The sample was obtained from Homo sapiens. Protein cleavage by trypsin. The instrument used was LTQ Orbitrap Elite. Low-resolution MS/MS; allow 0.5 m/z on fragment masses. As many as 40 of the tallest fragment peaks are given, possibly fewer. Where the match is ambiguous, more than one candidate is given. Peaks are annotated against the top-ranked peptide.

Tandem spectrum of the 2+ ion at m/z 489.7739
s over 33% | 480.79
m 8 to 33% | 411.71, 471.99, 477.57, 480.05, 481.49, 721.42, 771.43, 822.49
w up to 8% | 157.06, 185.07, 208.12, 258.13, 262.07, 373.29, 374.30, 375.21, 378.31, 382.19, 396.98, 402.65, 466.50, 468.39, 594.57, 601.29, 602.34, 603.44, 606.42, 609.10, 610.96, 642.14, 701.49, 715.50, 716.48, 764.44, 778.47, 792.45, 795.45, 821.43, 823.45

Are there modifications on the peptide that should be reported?
Yes. Present: a SILAC label on K10.

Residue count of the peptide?
The peptide has 10 residues.

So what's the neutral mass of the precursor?
First m/z − 1.00728, then × 2: 977.533 Da.

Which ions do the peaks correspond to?
y2 +GK[Label:2H(4)] 208.12, y4 +AV 378.31, y6 +LD 606.42, y7 +D 721.42, y8 +T 822.49, y8 2+ 411.71, b2 +GV 157.06, b3 +T 258.13, b4 +D 373.29, b6 +LD 601.29, b8 +AV 771.43, b5-H2O 468.39, precursor-H2O 2+ 480.79, precursor-NH3 2+ 481.49, y8 13C 823.45

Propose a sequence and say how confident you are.
GVTDLDAVGK[Label:2H(4)], probability 99%

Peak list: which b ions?
b2, b3, b4, b6 and b8.

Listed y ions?
y2, y4, y6, y7 and y8.